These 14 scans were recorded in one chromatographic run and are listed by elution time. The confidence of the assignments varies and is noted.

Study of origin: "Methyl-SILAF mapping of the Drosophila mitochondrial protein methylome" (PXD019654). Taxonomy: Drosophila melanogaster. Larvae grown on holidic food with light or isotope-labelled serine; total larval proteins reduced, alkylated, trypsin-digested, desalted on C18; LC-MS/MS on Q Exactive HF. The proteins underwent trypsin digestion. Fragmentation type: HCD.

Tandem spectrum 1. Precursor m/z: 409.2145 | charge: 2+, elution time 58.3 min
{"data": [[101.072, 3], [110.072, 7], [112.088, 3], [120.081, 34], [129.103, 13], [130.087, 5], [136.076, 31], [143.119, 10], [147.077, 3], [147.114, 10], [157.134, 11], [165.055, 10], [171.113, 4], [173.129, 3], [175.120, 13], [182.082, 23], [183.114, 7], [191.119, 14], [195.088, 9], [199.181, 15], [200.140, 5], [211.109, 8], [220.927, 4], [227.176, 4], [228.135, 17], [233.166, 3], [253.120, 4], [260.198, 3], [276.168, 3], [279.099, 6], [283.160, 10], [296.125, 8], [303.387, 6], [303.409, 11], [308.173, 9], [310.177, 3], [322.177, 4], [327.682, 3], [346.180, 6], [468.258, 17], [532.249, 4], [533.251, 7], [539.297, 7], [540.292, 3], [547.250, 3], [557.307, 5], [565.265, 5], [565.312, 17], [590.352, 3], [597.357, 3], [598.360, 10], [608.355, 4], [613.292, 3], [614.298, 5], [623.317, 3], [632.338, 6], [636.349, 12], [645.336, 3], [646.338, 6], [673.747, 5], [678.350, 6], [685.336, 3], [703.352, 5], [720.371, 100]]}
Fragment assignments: y_1 at 182.082, y_2 at 253.120, y_5 at 623.317, y_6 at 720.371, b_5 at 565.312, b_5^2+ at 283.160, b_6 at 636.349, a_6 at 608.355, int. PRVD at 468.258, int. PRVDA at 539.297, imm(R-NH3) at 112.088, imm(Y) at 136.076
First choice: PPRVDAY
Confidence: good
Chemical formula: C37H56N10O11 | Share of listed intensity explained: 39% | Protein: GH23780p (ND-15, Q7K1C0)

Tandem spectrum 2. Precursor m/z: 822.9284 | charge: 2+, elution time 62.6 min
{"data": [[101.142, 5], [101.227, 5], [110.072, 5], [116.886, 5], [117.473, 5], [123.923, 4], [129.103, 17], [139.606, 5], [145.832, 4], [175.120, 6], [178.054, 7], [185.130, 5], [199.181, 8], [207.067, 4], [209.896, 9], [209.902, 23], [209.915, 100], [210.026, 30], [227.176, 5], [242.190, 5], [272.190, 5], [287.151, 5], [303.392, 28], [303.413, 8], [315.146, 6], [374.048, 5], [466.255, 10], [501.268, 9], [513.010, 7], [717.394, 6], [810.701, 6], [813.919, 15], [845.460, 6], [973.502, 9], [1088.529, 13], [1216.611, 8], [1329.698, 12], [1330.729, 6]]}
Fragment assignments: y_1 at 175.120, y_4 at 466.255, y_8 at 973.502, y_9 at 1088.529, y_11 at 1329.698, b_2 at 315.146, a_2 at 287.151, parent-NH3^2+ at 813.919, imm(H) at 110.072
First choice: QWLKDQELHHGPR isolated at M+1
Confidence: firm
Chemical formula: C73H110N24O20 | Share of listed intensity explained: 19%

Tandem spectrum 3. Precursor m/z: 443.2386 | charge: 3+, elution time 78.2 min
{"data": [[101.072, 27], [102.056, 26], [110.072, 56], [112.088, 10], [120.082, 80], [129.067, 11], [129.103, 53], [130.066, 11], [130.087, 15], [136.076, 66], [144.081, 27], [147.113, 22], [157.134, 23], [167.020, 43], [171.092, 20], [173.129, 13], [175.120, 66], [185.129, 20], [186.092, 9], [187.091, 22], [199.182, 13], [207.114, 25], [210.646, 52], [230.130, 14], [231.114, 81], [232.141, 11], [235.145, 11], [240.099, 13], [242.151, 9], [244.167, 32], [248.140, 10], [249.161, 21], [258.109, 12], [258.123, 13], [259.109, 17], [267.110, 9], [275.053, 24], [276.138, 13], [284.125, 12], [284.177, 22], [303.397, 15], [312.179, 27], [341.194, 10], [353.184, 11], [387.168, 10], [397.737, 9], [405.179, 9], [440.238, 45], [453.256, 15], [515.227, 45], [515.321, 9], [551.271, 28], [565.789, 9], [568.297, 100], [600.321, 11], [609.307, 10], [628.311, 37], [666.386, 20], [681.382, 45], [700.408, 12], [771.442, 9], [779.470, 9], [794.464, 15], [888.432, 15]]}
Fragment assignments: y_1 at 175.120, y_2 at 312.179, y_3 at 440.238, y_4 at 568.297, y_5 at 681.382, y_5^2+ at 341.194, y_6 at 794.464, y_6^2+ at 397.737, b_2 at 276.138, b_3 at 405.179, y_4-NH3 at 551.271, y_7-NH3^2+ at 453.256, b_2-H2O at 258.123, b_2-NH3 at 259.109, b_3-H2O at 387.168, b_4-H2O at 515.227, b_5-H2O at 628.311, a_1 at 101.072, a_2 at 248.140, int. EQ-H2O at 240.099, int. QL at 242.151, int. EQ at 258.109, imm(E) at 102.056, imm(H) at 110.072, imm(R-NH3) at 112.088, imm(F) at 120.082
First choice: QFEQLIQQHR isolated at M+1
Confidence: firm
Chemical formula: C58H91N19O17 | Share of listed intensity explained: 48% | Protein: 5-demethoxyubiquinone hydroxylase, mitochondrial (Coq7, Q9W3W4)

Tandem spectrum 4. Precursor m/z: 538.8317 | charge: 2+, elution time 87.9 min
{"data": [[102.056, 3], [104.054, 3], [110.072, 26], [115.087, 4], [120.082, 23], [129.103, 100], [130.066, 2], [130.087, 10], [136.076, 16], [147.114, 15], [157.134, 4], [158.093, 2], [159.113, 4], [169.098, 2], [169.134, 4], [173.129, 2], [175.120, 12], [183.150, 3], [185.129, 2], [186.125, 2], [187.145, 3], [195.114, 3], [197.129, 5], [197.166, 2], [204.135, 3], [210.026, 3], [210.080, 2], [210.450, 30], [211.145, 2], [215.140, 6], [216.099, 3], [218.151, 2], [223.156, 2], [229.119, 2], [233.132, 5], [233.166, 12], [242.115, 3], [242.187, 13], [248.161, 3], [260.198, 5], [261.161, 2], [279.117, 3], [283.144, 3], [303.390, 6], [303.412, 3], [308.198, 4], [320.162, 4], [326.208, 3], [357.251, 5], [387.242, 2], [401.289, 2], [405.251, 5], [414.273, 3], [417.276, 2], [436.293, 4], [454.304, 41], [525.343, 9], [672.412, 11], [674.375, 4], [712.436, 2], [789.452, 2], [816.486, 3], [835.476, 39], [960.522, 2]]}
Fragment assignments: y_1 at 147.114, y_2 at 260.198, y_3 at 357.251, y_4 at 454.304, y_5 at 525.343, y_6 at 672.412, y_7 at 835.476, b_2 at 242.187, b_3 at 405.251, y_1-H2O at 129.103, y_1-NH3 at 130.087, y_4-H2O at 436.293, b_3-H2O at 387.242, int. PPI at 308.198, imm(F) at 120.082, imm(Y) at 136.076
First choice: LKYFAPPIK
Confidence: firm
Chemical formula: C55H85N11O11 | Share of listed intensity explained: 58% | Protein: Large ribosomal subunit protein uL16m (mRpL16, O46082)

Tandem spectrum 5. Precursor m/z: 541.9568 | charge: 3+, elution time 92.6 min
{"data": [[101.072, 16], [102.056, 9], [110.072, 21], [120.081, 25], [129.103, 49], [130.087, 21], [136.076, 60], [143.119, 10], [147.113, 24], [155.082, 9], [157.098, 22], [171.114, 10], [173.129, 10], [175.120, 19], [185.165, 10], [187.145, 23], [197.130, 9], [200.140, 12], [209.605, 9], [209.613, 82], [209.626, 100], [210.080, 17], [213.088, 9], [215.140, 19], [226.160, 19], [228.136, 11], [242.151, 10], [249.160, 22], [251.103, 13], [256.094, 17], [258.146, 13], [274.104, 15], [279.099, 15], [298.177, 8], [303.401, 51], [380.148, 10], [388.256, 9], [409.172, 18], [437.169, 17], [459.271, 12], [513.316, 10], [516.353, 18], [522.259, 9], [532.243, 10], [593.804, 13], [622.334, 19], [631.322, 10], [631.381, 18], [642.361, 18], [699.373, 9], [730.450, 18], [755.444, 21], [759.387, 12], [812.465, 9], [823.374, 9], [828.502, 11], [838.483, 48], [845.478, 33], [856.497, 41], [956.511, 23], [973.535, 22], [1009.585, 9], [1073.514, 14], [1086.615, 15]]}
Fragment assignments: y_1 at 147.113, y_3 at 388.256, y_4 at 516.353, y_5 at 631.381, y_6 at 730.450, y_7 at 845.478, y_8 at 973.535, y_9 at 1086.615, b_2 at 157.098, b_3 at 258.146, y_1-NH3 at 130.087, y_8-NH3 at 956.511, a_2 at 129.103, int. GTD-H2O at 256.094, int. GTD at 274.104, int. TDY at 380.148, int. GTDY at 437.169, imm(Q) at 101.072, imm(Y) at 136.076
First choice: VGTDYIQDVDKLQK isolated at M+2
Confidence: firm
Chemical formula: C71H116N18O25 | Share of listed intensity explained: 33% | Protein: GEO09659p1 (Dmel\CG13220, Q6NP72)

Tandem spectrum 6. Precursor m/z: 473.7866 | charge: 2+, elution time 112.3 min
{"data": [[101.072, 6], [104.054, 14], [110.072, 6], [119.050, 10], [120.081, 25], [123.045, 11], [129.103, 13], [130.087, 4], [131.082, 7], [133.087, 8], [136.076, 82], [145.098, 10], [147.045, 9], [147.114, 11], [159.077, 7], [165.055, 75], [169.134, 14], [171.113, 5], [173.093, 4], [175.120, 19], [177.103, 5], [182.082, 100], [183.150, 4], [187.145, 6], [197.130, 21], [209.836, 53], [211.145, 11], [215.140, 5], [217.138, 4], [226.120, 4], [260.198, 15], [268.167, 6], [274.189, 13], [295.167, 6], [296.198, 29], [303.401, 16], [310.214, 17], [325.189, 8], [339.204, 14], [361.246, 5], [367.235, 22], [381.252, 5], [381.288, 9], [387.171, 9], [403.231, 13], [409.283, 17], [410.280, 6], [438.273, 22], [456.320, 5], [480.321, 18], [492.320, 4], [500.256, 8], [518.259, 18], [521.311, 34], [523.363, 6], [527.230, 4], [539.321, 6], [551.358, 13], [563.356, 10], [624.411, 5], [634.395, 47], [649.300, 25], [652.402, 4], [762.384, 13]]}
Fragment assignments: y_1 at 182.082, y_2 at 295.167, b_2 at 211.145, b_3 at 310.214, b_4 at 409.283, b_5 at 480.321, b_6 at 551.358, b_7 at 652.402, b_7-H2O at 634.395, a_2 at 183.150, a_4 at 381.288, a_6 at 523.363, a_7 at 624.411, int. PVV at 296.198, int. PVVA at 367.235, int. PVVAA at 438.273, int. PVVAAT at 539.321, imm(Y) at 136.076
First choice: LPVVAATIY
Confidence: firm
Chemical formula: C46H75N9O12 | Share of listed intensity explained: 42%

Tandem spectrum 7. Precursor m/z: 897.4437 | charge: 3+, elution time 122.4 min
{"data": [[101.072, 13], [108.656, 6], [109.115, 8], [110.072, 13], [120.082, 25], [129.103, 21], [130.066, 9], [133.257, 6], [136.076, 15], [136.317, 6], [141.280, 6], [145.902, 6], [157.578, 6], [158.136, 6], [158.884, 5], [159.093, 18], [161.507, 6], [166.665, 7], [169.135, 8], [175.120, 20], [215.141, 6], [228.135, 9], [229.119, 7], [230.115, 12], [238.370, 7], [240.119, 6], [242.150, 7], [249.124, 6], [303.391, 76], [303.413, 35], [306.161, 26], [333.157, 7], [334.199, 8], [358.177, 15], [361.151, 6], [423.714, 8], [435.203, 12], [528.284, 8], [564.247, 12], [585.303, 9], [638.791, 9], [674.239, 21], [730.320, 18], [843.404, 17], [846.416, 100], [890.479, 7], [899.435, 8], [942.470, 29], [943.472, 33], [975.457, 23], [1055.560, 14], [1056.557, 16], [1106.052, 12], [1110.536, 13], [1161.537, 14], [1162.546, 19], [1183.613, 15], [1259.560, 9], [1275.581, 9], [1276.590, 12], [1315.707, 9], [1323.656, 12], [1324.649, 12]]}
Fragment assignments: y_1 at 175.120, y_2 at 306.161, y_3 at 435.203, y_4 at 564.247, y_7 at 846.416, y_7^2+ at 423.714, y_8 at 975.457, y_9 at 1161.537, y_10 at 1275.581, b_7 at 730.320, b_8 at 843.404, b_9 at 942.470, b_10 at 1055.560, b_10^2+ at 528.284, b_11 at 1183.613, b_4-H2O at 361.151, int. DI at 229.119, int. QT at 230.115, int. LQ at 242.150, imm(Q) at 101.072, imm(H) at 110.072, imm(F) at 120.082, imm(W) at 159.093, b_9 isotope at 943.472, b_10 isotope at 1056.557, y_9 isotope at 1162.546, y_10 isotope at 1276.590
First choice: SGSFVHDIVLQTQNWEPGKEEMR isolated at M+3
Confidence: good
Other possibilities: SGSFVHDIVLQTQN[+0.9840]WEPGKEEMR isolated at M+2 (speculative)
Either deamidation, or the instrument picked a heavier isotope.
Chemical formula: C117H179N33O38S | Share of listed intensity explained: 55% | Protein: Large ribosomal subunit protein mL39 (mRpL39, Q9VUJ0)

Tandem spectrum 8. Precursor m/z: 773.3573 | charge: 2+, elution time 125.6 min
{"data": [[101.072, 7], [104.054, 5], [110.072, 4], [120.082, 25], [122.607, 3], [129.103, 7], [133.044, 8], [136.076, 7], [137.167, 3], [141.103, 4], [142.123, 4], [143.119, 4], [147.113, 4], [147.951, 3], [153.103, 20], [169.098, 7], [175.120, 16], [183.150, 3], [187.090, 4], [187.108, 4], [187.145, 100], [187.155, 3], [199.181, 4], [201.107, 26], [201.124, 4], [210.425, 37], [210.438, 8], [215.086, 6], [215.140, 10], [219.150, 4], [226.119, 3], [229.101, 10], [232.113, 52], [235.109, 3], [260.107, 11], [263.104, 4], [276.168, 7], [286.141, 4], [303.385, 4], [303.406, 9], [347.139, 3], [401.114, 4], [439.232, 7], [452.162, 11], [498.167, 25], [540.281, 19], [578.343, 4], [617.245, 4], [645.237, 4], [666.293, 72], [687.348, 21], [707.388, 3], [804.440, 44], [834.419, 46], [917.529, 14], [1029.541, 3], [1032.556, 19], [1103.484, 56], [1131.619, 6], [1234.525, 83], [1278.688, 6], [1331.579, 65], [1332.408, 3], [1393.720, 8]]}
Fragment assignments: y_1 at 175.120, y_2 at 276.168, y_3 at 439.232, y_4 at 540.281, y_5 at 687.348, y_6 at 834.419, y_9 at 1103.484, y_10 at 1234.525, y_11 at 1331.579, y_11^2+ at 666.293, b_2 at 215.140, a_2 at 187.145, int. PM-CO at 201.107, int. PM at 229.101, int. MDGD[-18.0106] at 401.114, int. PMDGD[-18.0106] at 498.167, int. PMDGD[-18.0106]F at 645.237, imm(M) at 104.054, imm(F) at 120.082, imm(Y) at 136.076
First choice: TIPMDGD[-18.0106]FFTYTR
Confidence: tentative
Other possibilities: TIPMD[-18.0106]GDFFTYTR (tentative)
Too few site-determining ions to place the modification firmly.

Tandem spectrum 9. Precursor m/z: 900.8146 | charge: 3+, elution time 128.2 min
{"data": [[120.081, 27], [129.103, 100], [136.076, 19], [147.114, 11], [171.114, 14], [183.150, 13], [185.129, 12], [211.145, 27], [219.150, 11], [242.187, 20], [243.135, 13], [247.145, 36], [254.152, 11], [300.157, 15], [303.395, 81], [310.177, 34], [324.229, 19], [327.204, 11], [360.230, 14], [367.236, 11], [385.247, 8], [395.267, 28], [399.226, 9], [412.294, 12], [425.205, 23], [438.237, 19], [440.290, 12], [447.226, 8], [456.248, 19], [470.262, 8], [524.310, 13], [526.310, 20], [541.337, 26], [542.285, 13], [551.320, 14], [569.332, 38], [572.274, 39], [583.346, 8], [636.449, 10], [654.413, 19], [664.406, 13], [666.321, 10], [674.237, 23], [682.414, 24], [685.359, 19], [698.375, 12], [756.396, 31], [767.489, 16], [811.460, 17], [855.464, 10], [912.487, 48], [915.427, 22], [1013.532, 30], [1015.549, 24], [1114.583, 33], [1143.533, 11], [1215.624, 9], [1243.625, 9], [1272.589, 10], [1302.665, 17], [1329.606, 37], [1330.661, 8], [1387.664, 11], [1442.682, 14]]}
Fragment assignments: y_1 at 147.114, y_2 at 310.177, y_3 at 425.205, y_4 at 572.274, y_5 at 685.359, y_6 at 756.396, y_7 at 855.464, y_8 at 912.487, y_9 at 1013.532, y_10 at 1114.583, y_11 at 1243.625, y_12 at 1330.661, b_2 at 242.187, b_6 at 636.449, b_7 at 767.489, y_1-H2O at 129.103, int. PTT at 300.157, int. PLI at 324.229, int. PLIA at 395.267, int. AIFD at 447.226, int. PLIAM at 526.310, imm(F) at 120.081, imm(Y) at 136.076
First choice: LKPLIAMPTTSGTGSETTGVAIFDYK isolated at M+2
Confidence: firm
Chemical formula: C121H196N28O39S | Share of listed intensity explained: 44%

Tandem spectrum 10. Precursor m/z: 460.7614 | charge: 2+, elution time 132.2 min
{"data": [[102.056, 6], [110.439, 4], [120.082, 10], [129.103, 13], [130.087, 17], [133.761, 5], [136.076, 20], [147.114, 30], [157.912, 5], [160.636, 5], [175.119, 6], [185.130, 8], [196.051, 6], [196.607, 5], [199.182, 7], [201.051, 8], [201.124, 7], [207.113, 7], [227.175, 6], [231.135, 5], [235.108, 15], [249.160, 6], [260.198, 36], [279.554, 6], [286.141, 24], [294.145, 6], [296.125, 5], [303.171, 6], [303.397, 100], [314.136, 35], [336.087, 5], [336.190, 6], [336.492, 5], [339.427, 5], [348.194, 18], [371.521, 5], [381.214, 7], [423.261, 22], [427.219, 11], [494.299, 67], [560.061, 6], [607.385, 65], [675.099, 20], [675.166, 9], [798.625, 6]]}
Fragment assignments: y_1 at 147.114, y_2 at 260.198, y_3 at 423.261, y_4 at 494.299, y_5 at 607.385, b_2 at 201.051, b_3 at 314.136, b_4 at 427.219, y_1-H2O at 129.103, y_1-NH3 at 130.087, b_3-H2O at 296.125, a_3 at 286.141, int. IA at 185.130, int. LI-CO at 199.182, int. AY-CO at 207.113, int. LI at 227.175, int. AY at 235.108, int. IAY at 348.194, imm(Y) at 136.076
First choice: [+27.9949]-GDLIAYLK
Confidence: good
Chemical formula: C43H69N9O13 | Share of listed intensity explained: 61% | Protein: Cytochrome c-2 (Cyt-c-p, P84029)

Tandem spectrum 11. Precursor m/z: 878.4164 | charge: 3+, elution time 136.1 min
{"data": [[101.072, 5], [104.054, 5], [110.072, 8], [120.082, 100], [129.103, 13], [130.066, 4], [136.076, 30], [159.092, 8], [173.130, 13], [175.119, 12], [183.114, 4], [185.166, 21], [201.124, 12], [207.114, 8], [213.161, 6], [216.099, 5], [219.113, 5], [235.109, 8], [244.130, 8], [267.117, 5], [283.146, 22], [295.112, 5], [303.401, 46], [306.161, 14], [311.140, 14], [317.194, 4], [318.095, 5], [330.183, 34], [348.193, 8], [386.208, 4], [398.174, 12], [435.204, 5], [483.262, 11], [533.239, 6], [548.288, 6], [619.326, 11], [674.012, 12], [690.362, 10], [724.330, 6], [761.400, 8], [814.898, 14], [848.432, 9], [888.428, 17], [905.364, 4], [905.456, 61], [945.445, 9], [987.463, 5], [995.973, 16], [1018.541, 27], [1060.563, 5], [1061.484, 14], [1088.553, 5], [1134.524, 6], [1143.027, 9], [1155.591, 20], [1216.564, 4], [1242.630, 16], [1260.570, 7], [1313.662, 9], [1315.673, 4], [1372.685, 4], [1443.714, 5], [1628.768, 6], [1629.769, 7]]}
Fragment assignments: y_1 at 175.119, y_2 at 306.161, y_3 at 435.204, y_4 at 548.288, y_5 at 619.326, y_6 at 690.362, y_7 at 761.400, y_8 at 848.432, y_9 at 905.456, y_10 at 1018.541, y_11 at 1155.591, y_12 at 1242.630, y_13 at 1313.662, y_16 at 1628.768, y_16^2+ at 814.898, y_17^2+ at 888.428, y_18^2+ at 945.445, y_19^2+ at 995.973, y_21^2+ at 1143.027, y_22^2+ at 1216.564, b_2 at 201.124, b_3 at 348.193, b_9 at 1061.484, y_19-NH3^2+ at 987.463, b_2-H2O at 183.114, b_3-H2O at 330.183, a_2 at 173.130, int. SF-CO at 207.114, int. TN at 216.099, int. SF at 235.109, int. YM-CO at 267.117, int. FY-CO at 283.146, int. YM at 295.112, int. FY at 311.140, int. SFY at 398.174, imm(M) at 104.054, imm(H) at 110.072, imm(F) at 120.082, imm(Y) at 136.076, y_16 isotope at 1629.769
First choice: ISFYMTNFGEEASHIGSAAALEMR isolated at M+1
Confidence: firm
Chemical formula: C115H174N30O37S2 | Share of listed intensity explained: 75% | Protein: 2-oxoisovalerate dehydrogenase subunit alpha (Bckdha, Q9VHB8)

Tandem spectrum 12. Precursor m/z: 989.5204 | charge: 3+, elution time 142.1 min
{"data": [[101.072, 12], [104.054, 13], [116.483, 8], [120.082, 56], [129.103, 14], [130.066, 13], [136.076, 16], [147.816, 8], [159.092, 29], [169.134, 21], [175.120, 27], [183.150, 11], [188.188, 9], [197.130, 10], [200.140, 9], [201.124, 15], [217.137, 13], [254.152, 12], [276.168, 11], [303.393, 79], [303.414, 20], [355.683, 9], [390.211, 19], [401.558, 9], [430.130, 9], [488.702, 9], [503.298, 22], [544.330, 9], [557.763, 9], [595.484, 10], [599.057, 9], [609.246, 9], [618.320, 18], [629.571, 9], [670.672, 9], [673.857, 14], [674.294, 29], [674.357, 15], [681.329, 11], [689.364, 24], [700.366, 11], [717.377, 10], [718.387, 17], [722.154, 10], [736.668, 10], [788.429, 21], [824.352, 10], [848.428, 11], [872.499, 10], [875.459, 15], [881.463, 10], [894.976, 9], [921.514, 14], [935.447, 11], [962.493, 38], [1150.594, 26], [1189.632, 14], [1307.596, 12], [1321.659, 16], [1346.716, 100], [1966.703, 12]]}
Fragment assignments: y_1 at 175.120, y_4 at 390.211, y_5 at 503.298, y_9 at 921.514, y_12 at 1150.594, y_14 at 1346.716, y_14^2+ at 673.857, b_6 at 618.320, b_7 at 717.377, b_8 at 848.428, b_9 at 935.447, b_12 at 1307.596, int. PVG at 254.152, imm(M) at 104.054, imm(F) at 120.082, imm(W) at 159.092, y_14^2+ isotope at 674.357, b_7 isotope at 718.387
First choice: SSLSKDVMSWADVIVPVGGDGTFLLSAGR isolated at M+2
Confidence: good
Chemical formula: C131H210N34O42S | Share of listed intensity explained: 41% | Protein: NAD kinase 2, mitochondrial (Nadk2, A0A0B4KEG0)

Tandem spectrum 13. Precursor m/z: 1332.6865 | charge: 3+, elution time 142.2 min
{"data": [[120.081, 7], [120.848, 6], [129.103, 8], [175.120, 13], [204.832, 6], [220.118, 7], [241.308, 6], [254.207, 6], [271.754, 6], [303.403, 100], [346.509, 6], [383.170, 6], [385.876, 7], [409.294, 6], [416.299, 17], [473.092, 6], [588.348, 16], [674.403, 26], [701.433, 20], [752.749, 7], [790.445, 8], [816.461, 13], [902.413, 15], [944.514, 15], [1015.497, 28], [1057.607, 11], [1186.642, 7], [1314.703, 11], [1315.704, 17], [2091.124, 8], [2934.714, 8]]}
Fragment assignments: y_1 at 175.120, y_3 at 416.299, y_5 at 588.348, y_6 at 701.433, y_7 at 816.461, y_8 at 944.514, y_9 at 1057.607, y_10 at 1186.642, y_11 at 1314.703, b_8 at 902.413, b_9 at 1015.497, imm(F) at 120.081, y_11 isotope at 1315.704
First choice: KTDGEEELITNLNDVYNLGTFAQIQELQDLGDKLR isolated at M+3
Confidence: fair

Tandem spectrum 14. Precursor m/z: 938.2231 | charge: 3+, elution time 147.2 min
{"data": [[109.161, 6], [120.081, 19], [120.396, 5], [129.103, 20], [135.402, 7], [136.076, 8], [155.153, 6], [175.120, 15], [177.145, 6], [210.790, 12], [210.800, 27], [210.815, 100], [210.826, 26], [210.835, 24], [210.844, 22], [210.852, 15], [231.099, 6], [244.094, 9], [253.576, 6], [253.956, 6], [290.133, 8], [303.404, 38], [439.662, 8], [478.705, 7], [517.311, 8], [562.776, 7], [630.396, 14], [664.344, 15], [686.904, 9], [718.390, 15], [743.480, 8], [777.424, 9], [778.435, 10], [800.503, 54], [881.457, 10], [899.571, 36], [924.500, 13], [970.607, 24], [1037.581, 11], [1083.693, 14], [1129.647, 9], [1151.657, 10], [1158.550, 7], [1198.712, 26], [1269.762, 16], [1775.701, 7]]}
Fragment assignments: y_1 at 175.120, y_5 at 517.311, y_6 at 630.396, y_7 at 743.480, y_8 at 800.503, y_9 at 899.571, y_10 at 970.607, y_11 at 1083.693, y_12 at 1198.712, y_13 at 1269.762, b_13^2+ at 686.904
First choice: KIPLGHTPTVLNTAVADLAVGLLIAASR isolated at M+1
Confidence: good
Chemical formula: C127H219N35O36 | Share of listed intensity explained: 30%